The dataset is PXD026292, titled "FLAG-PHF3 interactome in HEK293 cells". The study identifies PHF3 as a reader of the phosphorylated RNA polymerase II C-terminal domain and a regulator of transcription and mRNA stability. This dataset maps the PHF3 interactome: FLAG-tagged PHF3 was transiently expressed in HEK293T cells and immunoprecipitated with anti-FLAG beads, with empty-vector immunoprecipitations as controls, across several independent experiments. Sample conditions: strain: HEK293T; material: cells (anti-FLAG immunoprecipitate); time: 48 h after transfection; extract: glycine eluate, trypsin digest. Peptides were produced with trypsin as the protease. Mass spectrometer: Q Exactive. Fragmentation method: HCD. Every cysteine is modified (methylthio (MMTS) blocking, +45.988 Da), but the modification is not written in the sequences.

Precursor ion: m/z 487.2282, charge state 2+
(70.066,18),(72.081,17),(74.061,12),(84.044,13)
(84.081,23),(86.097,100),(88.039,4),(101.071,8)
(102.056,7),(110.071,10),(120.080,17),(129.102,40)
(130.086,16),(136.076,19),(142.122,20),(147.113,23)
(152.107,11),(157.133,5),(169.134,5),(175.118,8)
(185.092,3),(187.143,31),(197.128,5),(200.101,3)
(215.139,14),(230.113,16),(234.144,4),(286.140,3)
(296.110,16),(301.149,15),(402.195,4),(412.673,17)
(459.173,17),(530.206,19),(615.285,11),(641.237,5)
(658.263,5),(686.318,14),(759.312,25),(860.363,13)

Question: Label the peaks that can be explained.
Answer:
- y1+ +K, 147.113
- y2+ +C, 296.110
- y3+ +Y, 459.173
- y4+ +A, 530.206
- y5+ +Q, 658.263
- y6+ +T, 759.312
- y7+ +T, 860.363
- b2+ +LT, 215.139
- y1-H2O+, 129.102
- y1-NH3+, 130.086
- y5-NH3+, 641.237
- b2-H2O+, 197.128
- a2+, 187.143
- int(QA), 200.101
- int(TQ), 230.113
- int(TQA), 301.149
- int(TTQA), 402.195
- Imm-T, 74.061
- Imm-Q-NH3, 84.044
- Imm-K-NH3, 84.081
- Imm-L/I, 86.097
- Imm-Q, 101.071
- Imm-Y, 136.076

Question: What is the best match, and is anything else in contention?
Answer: LTTQAYCK - 0.99

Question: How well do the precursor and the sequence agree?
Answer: The error is +1.0 ppm, given a calculated m/z of 487.2277.

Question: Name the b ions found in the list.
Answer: b2.

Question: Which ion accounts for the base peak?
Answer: m/z: 86.097 | Ion: Imm-L/I | Description: the immonium ion of leucine or isoleucine